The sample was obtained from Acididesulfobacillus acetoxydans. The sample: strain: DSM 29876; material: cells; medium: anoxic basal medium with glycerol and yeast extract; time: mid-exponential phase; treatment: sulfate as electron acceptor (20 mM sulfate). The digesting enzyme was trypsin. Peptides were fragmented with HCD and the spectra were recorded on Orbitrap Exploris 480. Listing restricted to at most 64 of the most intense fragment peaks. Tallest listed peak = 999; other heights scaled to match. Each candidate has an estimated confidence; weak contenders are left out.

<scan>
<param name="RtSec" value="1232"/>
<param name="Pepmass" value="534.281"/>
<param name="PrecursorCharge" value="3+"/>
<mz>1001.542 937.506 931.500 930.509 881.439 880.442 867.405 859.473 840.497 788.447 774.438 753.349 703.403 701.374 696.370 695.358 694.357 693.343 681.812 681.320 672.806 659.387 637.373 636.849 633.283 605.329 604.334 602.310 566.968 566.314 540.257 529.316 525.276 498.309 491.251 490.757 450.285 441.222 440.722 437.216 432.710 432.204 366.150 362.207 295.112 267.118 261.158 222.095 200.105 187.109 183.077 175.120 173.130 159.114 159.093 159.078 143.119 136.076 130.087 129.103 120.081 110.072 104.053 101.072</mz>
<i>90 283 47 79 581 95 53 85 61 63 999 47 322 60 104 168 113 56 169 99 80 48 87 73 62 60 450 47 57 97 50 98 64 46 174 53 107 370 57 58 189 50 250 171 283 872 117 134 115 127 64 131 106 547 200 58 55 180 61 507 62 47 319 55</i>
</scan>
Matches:
- AQESALAAAEQAAKGGK (prob. 0.90)
PTMs: none; Theoretical neutral mass: 1599.8216 Da; Residues whose order the peaks leave open: A1-Q2, S4-L6, A9-E10, Q11-K14, G15-K17
Peak identities:
261.158,y3+
659.387,y7+
859.473,y9+
930.509,y10+
1001.542,y11+
636.849,y14++
701.374,y15++
200.105,b2+
129.103,y1-H2O+
130.087,y1-NH3+
187.109,y2-NH3+
183.077,b2-NH3+
101.072,imm Q
Likely interfering peptide: MYAVIETGGK (2+), giving b2+ 295.112, y4+ 362.207, b3+ 366.150, y5+ 491.251, y6+ 604.334, y7+ 703.403, y8+ 774.438, y9+ 937.506